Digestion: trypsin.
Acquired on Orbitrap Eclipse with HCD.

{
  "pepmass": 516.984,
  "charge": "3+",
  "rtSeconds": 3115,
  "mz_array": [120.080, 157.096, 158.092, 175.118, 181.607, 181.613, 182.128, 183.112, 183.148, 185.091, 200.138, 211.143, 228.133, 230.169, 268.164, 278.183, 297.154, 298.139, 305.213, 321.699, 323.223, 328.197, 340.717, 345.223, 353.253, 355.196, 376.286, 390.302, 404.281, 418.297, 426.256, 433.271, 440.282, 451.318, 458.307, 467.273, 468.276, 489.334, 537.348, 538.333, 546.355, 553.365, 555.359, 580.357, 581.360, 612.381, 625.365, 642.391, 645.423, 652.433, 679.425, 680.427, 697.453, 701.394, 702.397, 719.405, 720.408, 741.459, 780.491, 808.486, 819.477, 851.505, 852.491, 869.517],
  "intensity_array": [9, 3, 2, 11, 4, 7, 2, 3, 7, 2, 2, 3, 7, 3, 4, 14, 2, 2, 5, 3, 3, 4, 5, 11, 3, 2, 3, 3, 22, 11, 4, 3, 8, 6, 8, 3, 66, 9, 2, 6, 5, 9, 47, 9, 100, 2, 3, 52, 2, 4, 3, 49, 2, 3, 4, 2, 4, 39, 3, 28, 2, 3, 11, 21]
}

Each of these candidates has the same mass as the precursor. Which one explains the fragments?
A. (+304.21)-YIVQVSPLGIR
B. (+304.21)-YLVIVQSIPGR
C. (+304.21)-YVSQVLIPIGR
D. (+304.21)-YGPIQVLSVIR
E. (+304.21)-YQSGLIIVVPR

Option A. Ion types: b and y; matched: 13 for A, 5 for B, 5 for C, 2 for D and 2 for E.

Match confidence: 99%
Explained peaks:
175.12  y1
345.22  y3
458.31  y4
555.36  y5
278.18  y5^2
642.39  y6
321.70  y6^2
741.46  y7
869.52  y8
468.28  b1
581.36  b2
680.43  b3
808.49  b4
158.09  y1-NH3
328.20  y3-NH3
538.33  y5-NH3
625.37  y6-NH3
851.51  y8-H2O
852.49  y8-NH3
426.26  y8-H2O^2
440.28  a1
553.37  a2
652.43  a3
780.49  a4
157.10  internal SP-CO
183.15  internal PL-CO
185.09  internal SP
200.14  internal VQ-CO
211.14  internal PL
228.13  internal VQ
268.16  internal PLG
355.20  internal SPLG
305.21  cleaved tag